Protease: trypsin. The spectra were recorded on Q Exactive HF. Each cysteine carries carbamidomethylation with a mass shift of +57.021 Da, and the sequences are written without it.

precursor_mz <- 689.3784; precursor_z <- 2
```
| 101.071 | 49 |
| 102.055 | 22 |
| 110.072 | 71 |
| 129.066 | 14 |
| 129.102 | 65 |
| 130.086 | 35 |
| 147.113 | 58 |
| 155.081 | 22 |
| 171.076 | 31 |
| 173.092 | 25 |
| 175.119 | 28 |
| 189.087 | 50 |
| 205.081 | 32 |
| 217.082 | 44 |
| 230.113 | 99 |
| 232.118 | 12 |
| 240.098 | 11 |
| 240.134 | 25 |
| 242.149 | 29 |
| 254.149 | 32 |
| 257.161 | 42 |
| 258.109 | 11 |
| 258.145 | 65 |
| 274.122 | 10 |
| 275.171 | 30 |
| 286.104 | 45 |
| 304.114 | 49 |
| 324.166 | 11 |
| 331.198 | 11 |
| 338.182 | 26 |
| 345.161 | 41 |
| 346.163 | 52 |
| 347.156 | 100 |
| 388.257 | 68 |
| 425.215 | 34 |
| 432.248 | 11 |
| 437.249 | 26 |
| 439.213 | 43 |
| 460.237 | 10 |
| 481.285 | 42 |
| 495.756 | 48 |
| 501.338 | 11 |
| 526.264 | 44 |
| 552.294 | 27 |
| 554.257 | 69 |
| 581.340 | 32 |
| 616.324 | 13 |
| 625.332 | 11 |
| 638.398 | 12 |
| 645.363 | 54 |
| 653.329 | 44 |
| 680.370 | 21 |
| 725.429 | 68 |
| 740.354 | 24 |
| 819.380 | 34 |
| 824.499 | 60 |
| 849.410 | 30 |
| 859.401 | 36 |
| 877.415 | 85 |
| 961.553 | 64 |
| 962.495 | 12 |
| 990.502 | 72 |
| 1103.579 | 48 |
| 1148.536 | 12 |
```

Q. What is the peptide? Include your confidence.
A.
- SESLHVSHILQK	99%

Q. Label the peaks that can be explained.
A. 147.11 is y1, 275.17 is y2, 388.26 is y3, 501.34 is y4, 638.40 is y5, 725.43 is y6, 824.50 is y7, 961.55 is y8, 481.29 is y8²⁺, 581.34 is y10²⁺, 217.08 is b2, 304.11 is b3, 554.26 is b5, 653.33 is b6, 740.35 is b7, 877.42 is b8, 439.21 is b8²⁺, 990.50 is b9, 495.76 is b9²⁺, 1103.58 is b10, 552.29 is b10²⁺, 616.32 is b11²⁺, 129.10 is y1-H2O, 130.09 is y1-NH3, 257.16 is y2-H2O, 258.15 is y2-NH3, 286.10 is b3-H2O, 859.40 is b8-H2O, 189.09 is a2, 526.26 is a5, 625.33 is a6, 680.37 is prec-H2O²⁺, 242.15 is LQ internal, 324.17 is HVS internal, 338.18 is SLH internal, 437.25 is SLHV internal, 101.07 is immonium Q, 102.06 is immonium E, 110.07 is immonium H

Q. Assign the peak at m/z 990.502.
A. The peak at m/z 990.502 belongs to b9, i.e. the first 9 residues (SESLHVSHI), charge 1+.

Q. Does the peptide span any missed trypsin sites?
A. There are none.